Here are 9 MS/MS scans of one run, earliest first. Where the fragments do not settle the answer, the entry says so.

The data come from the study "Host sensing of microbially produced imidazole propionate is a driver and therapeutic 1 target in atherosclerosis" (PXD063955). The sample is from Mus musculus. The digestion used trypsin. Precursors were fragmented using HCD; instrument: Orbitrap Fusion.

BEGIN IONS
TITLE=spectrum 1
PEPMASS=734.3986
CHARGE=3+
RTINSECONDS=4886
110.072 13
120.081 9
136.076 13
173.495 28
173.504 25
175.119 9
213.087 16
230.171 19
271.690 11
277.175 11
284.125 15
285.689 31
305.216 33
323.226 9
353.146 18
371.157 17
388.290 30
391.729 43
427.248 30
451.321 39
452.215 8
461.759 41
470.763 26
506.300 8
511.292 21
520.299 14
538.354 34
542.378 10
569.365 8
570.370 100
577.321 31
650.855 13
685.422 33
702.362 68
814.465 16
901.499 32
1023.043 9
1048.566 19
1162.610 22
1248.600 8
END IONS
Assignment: [TMTpro]-KHPDASVNFSEFSK[TMTpro] - 0.55; alternatively K[TMTpro]HPDASVNFSEFSK[TMTpro] - 0.45
The peaks do not settle the modification site.
Explained peaks (top candidate): 451.321: y1; 538.354: y2; 685.422: y3; 814.465: y4; 901.499: y5; 1048.566: y6; 1162.610: y7; 570.370: b2; 285.689: b2^2; 391.729: b4^2; 427.248: b5^2; 470.763: b6^2; 520.299: b7^2; 577.321: b8^2; 650.855: b9^2; 277.175: b2-NH3^2; 461.759: b6-H2O^2; 511.292: b7-H2O^2; 542.378: a2; 213.087: int. PD; 284.125: int. PDA; 371.157: int. PDAS; 110.072: imm. H; 120.081: imm. F; 305.216: intact tag

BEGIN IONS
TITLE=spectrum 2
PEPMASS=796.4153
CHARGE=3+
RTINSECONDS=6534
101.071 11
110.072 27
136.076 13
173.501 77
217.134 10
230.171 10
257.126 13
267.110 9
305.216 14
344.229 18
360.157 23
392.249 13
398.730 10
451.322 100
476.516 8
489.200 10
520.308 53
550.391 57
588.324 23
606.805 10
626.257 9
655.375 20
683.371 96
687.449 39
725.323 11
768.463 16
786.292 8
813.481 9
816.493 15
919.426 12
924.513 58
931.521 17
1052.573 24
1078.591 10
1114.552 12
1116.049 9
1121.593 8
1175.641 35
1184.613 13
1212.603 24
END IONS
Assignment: [TMTpro]-SQYLQQC[Carbamidomethyl]PFDEHVK[TMTpro] - 0.99
Cleavages seen: 12 of 13
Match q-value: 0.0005
Protein match: Albumin (ALB, P02769)
Position in protein: 52-65
Explained peaks: 451.322: y1; 550.391: y2; 687.449: y3; 344.229: y3^2; 816.493: y4; 931.521: y5; 1078.591: y6; 1175.641: y7; 588.324: y7^2; 392.249: b1; 520.308: b2; 683.371: b3; 924.513: b5; 1052.573: b6; 1212.603: b7; 919.426: b12^2; 655.375: a3; 1184.613: a7; 257.126: int. QQ; 267.110: int. EH; 360.157: int. PFD; 489.200: int. PFDE; 626.257: int. PFDEH; 725.323: int. PFDEHV; 101.071: imm. Q; 110.072: imm. H; 136.076: imm. Y; 305.216: intact tag

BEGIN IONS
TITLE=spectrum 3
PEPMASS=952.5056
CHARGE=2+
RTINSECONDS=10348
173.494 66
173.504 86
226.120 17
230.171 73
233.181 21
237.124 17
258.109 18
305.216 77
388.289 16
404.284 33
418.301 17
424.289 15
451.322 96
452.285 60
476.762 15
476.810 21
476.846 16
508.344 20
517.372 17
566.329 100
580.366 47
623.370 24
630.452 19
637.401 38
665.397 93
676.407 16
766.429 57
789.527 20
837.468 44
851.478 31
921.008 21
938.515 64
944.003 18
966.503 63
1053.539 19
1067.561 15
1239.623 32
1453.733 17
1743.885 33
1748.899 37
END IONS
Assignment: [TMTpro]-FNVWDTAGQ[Deamidated]EK[TMTpro] - 0.98
Cleavages seen: 9 of 10
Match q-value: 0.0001
Explained peaks: 451.322: y1; 580.366: y2; 766.429: y4; 837.468: y5; 938.515: y6; 1053.539: y7; 1239.623: y8; 452.285: b1; 566.329: b2; 665.397: b3; 851.478: b4; 966.503: b5; 1067.561: b6; 424.289: a1; 637.401: a3; 944.003: precursor-NH3^2; 258.109: int. AGQ[Deamidated]; 305.216: intact tag

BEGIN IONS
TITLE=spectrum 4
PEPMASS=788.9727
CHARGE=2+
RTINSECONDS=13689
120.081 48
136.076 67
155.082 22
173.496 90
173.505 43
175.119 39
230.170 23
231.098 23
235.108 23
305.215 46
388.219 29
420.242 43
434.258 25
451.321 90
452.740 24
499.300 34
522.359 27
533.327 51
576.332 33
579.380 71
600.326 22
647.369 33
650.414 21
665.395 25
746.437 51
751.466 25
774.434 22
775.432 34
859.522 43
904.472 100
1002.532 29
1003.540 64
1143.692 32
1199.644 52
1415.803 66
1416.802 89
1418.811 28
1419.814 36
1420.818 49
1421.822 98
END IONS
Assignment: [TMTpro]-Q[Deamidated]VVNIPSFIVR - 0.98
Cleavages seen: 5 of 10
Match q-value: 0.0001
Protein match: Small ribosomal subunit protein uS4 (Rps9, Q6ZWN5)
Position in protein: 140-150
Explained peaks: 175.119: y1; 1143.692: y10; 434.258: b1; 533.327: b2; 746.437: b4; 859.522: b5; 120.081: imm. F; 305.215: intact tag

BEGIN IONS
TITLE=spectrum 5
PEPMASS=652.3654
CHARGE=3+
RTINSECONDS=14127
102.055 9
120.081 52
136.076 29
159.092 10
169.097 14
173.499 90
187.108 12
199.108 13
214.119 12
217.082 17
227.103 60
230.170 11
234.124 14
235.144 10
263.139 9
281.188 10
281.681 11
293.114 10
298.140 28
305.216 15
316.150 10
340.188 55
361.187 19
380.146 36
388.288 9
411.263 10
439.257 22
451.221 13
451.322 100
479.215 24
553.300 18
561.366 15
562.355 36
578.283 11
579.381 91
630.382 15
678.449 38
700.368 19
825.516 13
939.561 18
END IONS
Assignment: VSEYVPEIVNFVQK[TMTpro] - 0.99
Cleavages seen: 9 of 13
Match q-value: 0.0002
Protein match: Cysteine--tRNA ligase, cytoplasmic (Cars1, Q9ER72)
Position in protein: 324-337
Explained peaks: 451.322: y1; 579.381: y2; 678.449: y3; 825.516: y4; 939.561: y5; 187.108: b2; 316.150: b3; 479.215: b4; 578.283: b5; 561.366: y2-H2O; 562.355: y2-NH3; 281.681: y2-NH3^2; 169.097: b2-H2O; 298.140: b3-H2O; 451.221: a4; 199.108: int. PE-CO; 214.119: int. VN; 217.082: int. SE; 227.103: int. PE; 235.144: int. YV-CO; 263.139: int. YV; 293.114: int. EY; 340.188: int. PEI; 361.187: int. VNF; 380.146: int. SEY; 439.257: int. VPEI; 553.300: int. PEIVN; 700.368: int. PEIVNF; 102.055: imm. E; 120.081: imm. F; 136.076: imm. Y; 305.216: intact tag

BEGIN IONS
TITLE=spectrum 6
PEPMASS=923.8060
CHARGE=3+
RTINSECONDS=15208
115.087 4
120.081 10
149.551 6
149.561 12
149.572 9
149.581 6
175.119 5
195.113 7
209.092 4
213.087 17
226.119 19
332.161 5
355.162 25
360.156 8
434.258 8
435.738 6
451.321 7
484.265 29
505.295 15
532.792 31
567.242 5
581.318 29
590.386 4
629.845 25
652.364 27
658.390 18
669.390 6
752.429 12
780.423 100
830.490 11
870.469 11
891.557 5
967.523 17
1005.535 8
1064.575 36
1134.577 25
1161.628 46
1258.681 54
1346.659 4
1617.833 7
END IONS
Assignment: [TMTpro]-ATISDSADC[Carbamidomethyl]SLSPDVDPVLAFQR selected as M+1 - 0.45; alternatively [TMTpro]-GPHPPSGLLGHGPQEMRGPQEMR - 0.20; alternatively anything else - 0.35
More than one peptide fits the precursor and some of the fragments.
Explained peaks (top candidate): 175.119: y1; 830.490: y7; 590.386: b3; 120.081: imm. F

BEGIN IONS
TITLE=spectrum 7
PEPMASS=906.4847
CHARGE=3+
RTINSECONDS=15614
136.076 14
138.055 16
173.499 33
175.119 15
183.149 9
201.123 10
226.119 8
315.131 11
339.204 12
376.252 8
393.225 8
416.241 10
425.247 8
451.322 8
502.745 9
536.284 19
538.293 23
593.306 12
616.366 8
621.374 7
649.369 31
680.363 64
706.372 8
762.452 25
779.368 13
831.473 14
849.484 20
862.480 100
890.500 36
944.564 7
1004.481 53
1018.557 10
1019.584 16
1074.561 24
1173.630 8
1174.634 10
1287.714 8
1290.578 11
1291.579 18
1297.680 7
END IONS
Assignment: [TMTpro]-M[Oxidation]VEPIQGEAGVIVPDPGYLTGVR - 0.90
Cleavages seen: 7 of 22
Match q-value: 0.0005
Protein match: Ornithine aminotransferase, mitochondrial (Oat, P29758)
Position in protein: 228-250
Explained peaks: 175.119: y1; 862.480: y8; 1074.561: y10; 1173.630: y11; 680.363: b3; 890.500: b5; 1018.557: b6; 616.366: b3-CH4SO; 315.131: int. QGE; 339.204: int. PIQ; 136.076: imm. Y; 1174.634: y11 isotope

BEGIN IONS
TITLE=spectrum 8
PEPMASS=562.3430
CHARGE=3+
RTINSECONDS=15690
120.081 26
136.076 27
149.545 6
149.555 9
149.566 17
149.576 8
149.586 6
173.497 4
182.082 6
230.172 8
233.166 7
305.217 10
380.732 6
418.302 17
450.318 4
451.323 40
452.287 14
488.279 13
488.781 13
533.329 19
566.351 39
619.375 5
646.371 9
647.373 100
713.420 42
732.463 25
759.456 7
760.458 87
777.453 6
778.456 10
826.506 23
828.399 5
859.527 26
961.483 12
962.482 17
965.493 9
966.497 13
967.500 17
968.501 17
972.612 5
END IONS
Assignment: [TMTpro]-LN[Deamidated]NLVLFDK[TMTpro] - 0.98
Cleavages seen: 8 of 8
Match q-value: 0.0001
Protein match: Small ribosomal subunit protein eS25 (Rps25, P62852)
Position in protein: 44-52
Explained peaks: 451.323: y1; 566.351: y2; 713.420: y3; 826.506: y4; 418.302: b1; 533.329: b2; 647.373: b3; 760.458: b4; 859.527: b5; 972.612: b6; 619.375: a3; 732.463: a4; 120.081: imm. F; 305.217: intact tag

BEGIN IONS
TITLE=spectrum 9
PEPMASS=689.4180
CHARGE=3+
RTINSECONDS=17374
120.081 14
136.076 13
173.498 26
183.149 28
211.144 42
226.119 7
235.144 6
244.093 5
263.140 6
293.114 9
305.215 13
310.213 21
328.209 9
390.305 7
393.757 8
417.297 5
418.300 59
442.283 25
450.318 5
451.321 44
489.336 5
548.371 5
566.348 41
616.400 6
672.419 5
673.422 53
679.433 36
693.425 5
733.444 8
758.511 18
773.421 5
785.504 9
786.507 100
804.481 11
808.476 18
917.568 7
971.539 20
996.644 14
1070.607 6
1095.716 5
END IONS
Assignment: [TMTpro]-LPTGIPIVYELDK[TMTpro] - 0.99
Cleavages seen: 10 of 12
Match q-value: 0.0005
Protein match: Phosphoglycerate mutase 1 (Pgam1, Q9DBJ1)
Position in protein: 210-222
Explained peaks: 451.321: y1; 566.348: y2; 679.433: y3; 808.476: y4; 971.539: y5; 1070.607: y6; 418.300: b1; 616.400: b3; 673.422: b4; 786.507: b5; 996.644: b7; 1095.716: b8; 390.305: a1; 758.511: a5; 183.149: int. IP-CO; 211.144: int. IP; 235.144: int. VY-CO; 263.140: int. VY; 293.114: int. YE; 310.213: int. PIV; 136.076: imm. Y; 305.215: intact tag